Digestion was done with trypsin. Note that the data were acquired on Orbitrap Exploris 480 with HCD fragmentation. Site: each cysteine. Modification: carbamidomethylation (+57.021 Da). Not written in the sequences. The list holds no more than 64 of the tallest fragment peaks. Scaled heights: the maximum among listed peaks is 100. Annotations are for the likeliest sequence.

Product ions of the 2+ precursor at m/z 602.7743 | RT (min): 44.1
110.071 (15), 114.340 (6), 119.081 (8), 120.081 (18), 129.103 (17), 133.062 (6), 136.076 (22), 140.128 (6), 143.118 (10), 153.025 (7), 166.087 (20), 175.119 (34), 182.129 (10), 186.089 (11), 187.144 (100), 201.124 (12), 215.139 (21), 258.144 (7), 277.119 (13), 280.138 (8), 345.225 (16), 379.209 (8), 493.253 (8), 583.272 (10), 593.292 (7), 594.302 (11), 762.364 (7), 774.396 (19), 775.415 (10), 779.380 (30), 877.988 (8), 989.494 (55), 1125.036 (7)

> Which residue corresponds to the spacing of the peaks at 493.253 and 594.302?
Taking the difference yields 101.049, in agreement with threonine (T), residue mass 101.048.

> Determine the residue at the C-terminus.
F, phenylalanine.

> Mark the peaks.
y1 +F = 166.09, b3 +HAA = 280.14, b4 +V = 379.21, b5 +N = 493.25, b6 +T = 594.30, b8 +GQ = 779.38, y2-18 = 277.12, b8-17 = 762.36, imm(H) = 110.07, imm(F) = 120.08

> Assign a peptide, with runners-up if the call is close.
#1 HAAVNTGQMEF - almost certain, 99%

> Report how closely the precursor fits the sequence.
The calculated m/z is 602.7744, so the error is -0.2 ppm.

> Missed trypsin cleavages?
No site was missed.

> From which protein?
Arachidonate 12-lipoxygenase, 12R-type (ALOX12B, O75342), residues 578 to 588.

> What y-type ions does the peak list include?
y1.